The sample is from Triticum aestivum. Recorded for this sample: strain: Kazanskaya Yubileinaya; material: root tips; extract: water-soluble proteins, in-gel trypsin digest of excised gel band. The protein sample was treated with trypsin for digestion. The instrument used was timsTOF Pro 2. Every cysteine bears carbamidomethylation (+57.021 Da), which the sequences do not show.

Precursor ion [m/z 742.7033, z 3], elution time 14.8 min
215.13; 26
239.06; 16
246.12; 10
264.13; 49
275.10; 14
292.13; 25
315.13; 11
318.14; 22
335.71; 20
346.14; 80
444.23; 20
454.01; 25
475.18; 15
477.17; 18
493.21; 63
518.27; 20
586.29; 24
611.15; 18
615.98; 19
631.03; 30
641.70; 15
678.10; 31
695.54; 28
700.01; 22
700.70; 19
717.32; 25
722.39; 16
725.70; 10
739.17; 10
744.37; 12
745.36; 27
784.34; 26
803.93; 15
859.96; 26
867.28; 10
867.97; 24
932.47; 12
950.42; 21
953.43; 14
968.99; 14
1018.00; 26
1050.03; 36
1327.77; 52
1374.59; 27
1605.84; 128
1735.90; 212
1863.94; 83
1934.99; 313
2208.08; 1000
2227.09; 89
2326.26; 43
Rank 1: QYAEEYDAQDKELVQLKR (prob. 60%)
Observed mass: 2225.088 Da
Matched peaks: a2 264.13; b2-NH3 275.10; b2 292.13; int. DAQ 315.13; b3-NH3 346.14; b4-NH3 475.18; y15^2+ 932.47; y11 1327.77; y13 1605.84; y15 1863.94; y16 1934.99